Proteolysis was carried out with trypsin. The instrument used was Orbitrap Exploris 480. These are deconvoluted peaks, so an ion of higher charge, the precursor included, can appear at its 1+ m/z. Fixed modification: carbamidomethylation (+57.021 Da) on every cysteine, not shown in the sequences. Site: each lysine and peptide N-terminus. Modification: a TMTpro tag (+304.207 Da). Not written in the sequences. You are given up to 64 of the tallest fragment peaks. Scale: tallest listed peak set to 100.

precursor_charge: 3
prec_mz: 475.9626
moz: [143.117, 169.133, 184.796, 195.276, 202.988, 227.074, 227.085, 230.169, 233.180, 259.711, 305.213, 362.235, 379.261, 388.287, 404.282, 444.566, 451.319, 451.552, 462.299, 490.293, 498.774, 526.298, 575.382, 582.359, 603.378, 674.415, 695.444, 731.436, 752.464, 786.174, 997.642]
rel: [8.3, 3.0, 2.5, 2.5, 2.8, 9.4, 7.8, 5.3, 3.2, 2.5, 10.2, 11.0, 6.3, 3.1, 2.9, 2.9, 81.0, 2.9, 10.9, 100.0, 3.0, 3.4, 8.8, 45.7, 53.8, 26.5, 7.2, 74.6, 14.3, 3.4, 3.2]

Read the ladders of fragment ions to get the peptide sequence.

In neutral form, the 3+ precursor at m/z 475.9626 has a mass of 1424.866 Da.

y ions read from the C-terminal end; the starting point is water plus a proton (19.018):
y1 451.319: +432.301 = K(+304.21)
y2 582.359: +131.040 = M
y3 695.444: +113.085 = L/I
y4 752.464: +57.020 = G
Step from the last y ion to MH+: 673.41 = an open gap

b ions, from the N-terminus, starting at a proton (1.007):
b1 362.235: +361.228 = G with the terminal +304.21
b2 490.293: +128.058 = Q
b3 603.378: +113.085 = L/I
b4 674.415: +71.037 = A
b5 731.436: +57.021 = G
Subtract the last b ion from the whole peptide (MH+, less water): 676.43 = an open gap

Matched peptide: GQIAGLMK. Calculated mass: 1424.867 Da. The masses do not tell L from I, so that choice is not read from the ladders.

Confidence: 99%
Fragment matches: 490.293 = b2, 451.319 = y1, 731.436 = b5, 603.378 = b3, 582.359 = y2, 674.415 = b4, 752.464 = y4, 362.235 = b1, 462.299 = a2, 305.213 = intact tag, 575.382 = a3, 695.444 = y3